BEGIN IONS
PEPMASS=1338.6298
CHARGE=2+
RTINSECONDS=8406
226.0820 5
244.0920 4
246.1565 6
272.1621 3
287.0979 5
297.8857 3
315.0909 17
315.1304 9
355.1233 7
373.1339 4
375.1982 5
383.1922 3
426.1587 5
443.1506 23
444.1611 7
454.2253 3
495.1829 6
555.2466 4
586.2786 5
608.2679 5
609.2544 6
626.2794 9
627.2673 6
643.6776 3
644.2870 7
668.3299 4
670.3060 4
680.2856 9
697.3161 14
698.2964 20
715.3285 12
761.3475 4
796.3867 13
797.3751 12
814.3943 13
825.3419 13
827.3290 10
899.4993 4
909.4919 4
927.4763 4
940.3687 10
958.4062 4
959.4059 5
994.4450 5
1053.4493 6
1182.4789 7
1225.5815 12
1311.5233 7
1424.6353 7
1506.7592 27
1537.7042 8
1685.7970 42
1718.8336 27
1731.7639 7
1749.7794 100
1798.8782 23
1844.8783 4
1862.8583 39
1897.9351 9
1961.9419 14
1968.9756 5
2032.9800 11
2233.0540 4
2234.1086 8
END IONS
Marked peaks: 246.1565: y2, 375.1982: y3, 825.3419: y7, 940.3687: y8, 1053.4493: y9, 1182.4789: y10, 1311.5233: y11, 1424.6353: y12, 1537.7042: y13, 1749.7794: y15, 1862.8583: y16, 1961.9419: y17, 2032.9800: y18, 2233.0540: y20, 244.0920: b2, 373.1339: b3, 644.2870: b6, 715.3285: b7, 814.3943: b8, 927.4763: b9, 1731.7639: y15-H2O, 1798.8782: y16-CH4SO, 1844.8783: y16-H2O, 1897.9351: y17-CH4SO, 1968.9756: y18-CH4SO, 226.0820: b2-H2O, 355.1233: b3-H2O, 426.1587: b4-H2O, 626.2794: b6-H2O, 627.2673: b6-NH3, 697.3161: b7-H2O, 698.2964: b7-NH3, 796.3867: b8-H2O, 797.3751: b8-NH3, 272.1621: internal ASL, 315.1304: internal NEA
Matches:
* ENEASLAVLPDLLEELDSM[Oxidation]SEEAR [0.99]
Monoisotopic mass: 2675.2484 Da | Share of listed intensity explained: 63% | Bonds covered: 16 of 23 | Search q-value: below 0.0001 | Precursor neutral mass: 2675.245 Da

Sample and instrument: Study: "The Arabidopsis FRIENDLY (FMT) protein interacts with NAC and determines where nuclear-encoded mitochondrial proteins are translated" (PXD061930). Organism of origin: Arabidopsis thaliana. Protein cleavage by trypsin. The mass spectrometer was Q Exactive Plus.